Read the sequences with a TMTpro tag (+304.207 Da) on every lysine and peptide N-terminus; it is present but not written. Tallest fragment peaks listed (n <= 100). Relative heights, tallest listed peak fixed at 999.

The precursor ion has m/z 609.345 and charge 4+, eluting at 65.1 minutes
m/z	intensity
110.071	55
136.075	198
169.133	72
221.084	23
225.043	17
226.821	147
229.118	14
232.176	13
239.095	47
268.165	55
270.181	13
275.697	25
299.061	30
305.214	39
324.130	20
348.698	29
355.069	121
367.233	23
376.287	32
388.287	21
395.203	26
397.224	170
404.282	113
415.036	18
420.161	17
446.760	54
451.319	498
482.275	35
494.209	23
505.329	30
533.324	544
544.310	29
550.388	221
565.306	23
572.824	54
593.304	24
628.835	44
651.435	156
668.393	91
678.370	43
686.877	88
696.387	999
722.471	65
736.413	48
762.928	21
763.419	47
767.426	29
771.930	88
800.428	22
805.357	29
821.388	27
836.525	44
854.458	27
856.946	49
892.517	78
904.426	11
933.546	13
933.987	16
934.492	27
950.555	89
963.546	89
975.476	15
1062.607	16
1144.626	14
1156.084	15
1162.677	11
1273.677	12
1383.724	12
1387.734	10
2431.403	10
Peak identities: 451.319 -> y1 | 550.388 -> y2 | 275.697 -> y2 2+ | 651.435 -> y3 | 722.471 -> y4 | 950.555 -> y6 | 544.310 -> y7 2+ | 1144.626 -> y8 | 572.824 -> y8 2+ | 1273.677 -> y9 | 686.877 -> y10 2+ | 736.413 -> y11 2+ | 771.930 -> y12 2+ | 404.282 -> b1 | 533.324 -> b2 | 696.387 -> b3 | 963.546 -> b6 | 1062.607 -> b7 | 856.946 -> b13 2+ | 628.835 -> y9-NH3 2+ | 762.928 -> y12-H2O 2+ | 763.419 -> y12-NH3 2+ | 678.370 -> b3-H2O | 933.987 -> b15-H2O 2+ | 376.287 -> a1 | 505.329 -> a2 | 668.393 -> a3 | 229.118 -> int(VE) | 268.165 -> int(PVA) | 270.181 -> int(VAV) | 324.130 -> int(EGH) | 367.233 -> int(PVAV) | 110.071 -> imm H | 136.075 -> imm Y | 305.214 -> cleaved tag | 934.492 -> b15-H2O 2+ M+1
Top candidate: VEYPVAVVEGHNNATVK
Posterior probability: 0.99
Calculated monoisotopic mass: 2433.3513 Da | Cleavages seen: 14 of 16 | Observed mass: 2433.351 Da | Order not fixed by the main ion series: P4-V5

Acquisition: Cleavage enzyme: trypsin. The instrument used was Orbitrap Fusion Lumos.